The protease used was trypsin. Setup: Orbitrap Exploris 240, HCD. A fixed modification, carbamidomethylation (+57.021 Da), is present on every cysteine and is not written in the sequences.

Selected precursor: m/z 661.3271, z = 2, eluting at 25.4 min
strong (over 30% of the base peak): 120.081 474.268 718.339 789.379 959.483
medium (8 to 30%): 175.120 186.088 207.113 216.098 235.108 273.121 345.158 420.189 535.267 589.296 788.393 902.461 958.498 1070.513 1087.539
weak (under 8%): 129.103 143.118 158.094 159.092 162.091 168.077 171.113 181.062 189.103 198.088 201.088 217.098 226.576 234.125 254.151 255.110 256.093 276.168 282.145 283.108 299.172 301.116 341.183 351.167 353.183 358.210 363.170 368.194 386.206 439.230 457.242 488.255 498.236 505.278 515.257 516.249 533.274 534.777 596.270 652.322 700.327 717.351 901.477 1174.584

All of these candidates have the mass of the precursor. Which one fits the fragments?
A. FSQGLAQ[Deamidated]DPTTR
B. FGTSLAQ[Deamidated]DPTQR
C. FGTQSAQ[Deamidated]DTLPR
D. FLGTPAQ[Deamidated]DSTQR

A = FSQGLAQ[Deamidated]DPTTR.

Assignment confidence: confident, 99%
Fragment matches:
ion	m/z
immonium F	120.081
int GL-CO	143.118
y1-NH3	158.094
int GL	171.113
y1	175.120
int QG	186.088
int SQ-H2O	198.088
int AQ[Deamidated]	201.088
a2	207.113
int SQ	216.098
b2-H2O	217.098
b2	235.108
int SQG-H2O	255.110
int SQG	273.121
y2	276.168
int QGL	299.172
b3-H2O	345.158
b3	363.170
int SQGL	386.206
b4	420.189
y4-NH3	457.242
y4	474.268
a5	505.278
b5-NH3	516.249
b5	533.274
y10-H2O^2+	535.267
y5	589.296
parent-H2O^2+	652.322
y6-H2O	700.327
y6	718.339
y7	789.379
y8	902.461
y9	959.483
y10-NH3	1070.513
y10	1087.539
y11	1174.584